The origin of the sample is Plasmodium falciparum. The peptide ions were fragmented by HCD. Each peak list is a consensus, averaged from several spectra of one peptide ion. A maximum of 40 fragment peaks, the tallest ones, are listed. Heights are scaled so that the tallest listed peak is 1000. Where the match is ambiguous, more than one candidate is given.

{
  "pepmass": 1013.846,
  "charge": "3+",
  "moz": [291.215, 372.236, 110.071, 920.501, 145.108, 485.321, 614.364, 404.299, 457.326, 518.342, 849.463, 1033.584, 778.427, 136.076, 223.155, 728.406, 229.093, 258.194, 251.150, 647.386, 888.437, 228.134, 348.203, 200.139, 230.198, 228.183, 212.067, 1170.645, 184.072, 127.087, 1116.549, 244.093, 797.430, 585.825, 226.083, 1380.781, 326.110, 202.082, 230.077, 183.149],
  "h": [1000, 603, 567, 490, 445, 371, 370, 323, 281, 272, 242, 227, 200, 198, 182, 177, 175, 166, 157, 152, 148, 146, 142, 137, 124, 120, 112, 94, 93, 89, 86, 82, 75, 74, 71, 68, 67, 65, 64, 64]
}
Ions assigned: 291.215 -> y1, 404.299 -> y2, 518.342 -> y3, 647.386 -> y4, 778.427 -> y5, 849.463 -> y6, 920.501 -> y7, 1033.584 -> y8, 1170.645 -> y9, 585.825 -> y9++, 1380.781 -> y11, 258.194 -> b1, 372.236 -> b2, 485.321 -> b3, 614.364 -> b4, 728.406 -> b5, 888.437 -> b6, 1116.549 -> b8, 230.198 -> a1, 457.326 -> a3, 184.072 -> NS-H2O internal, 200.139 -> NI-CO internal, 202.082 -> NS internal, 223.155 -> LH-CO internal, 226.083 -> EN-H2O internal, 228.134 -> NI internal, 229.093 -> NN internal, 230.077 -> DN internal, 244.093 -> EN internal, 251.150 -> LH internal, 348.203 -> PLH internal, 110.071 -> imm. H, 145.108 -> whole tag
Assignment: [+144.1021]-INIENC[+57.0215]LDNNNNSPLHIAAMENIK[+144.1021]
How sure: 99%
Modifications: an iTRAQ 4-plex tag on the N-terminus, carbamidomethylation on C6 and an iTRAQ 4-plex tag on K24
Intensity explained: 91%
Backbone bonds with an ion: 17 of 23
Stretches of unproven order: L7-D8, N9-S13, P14-L15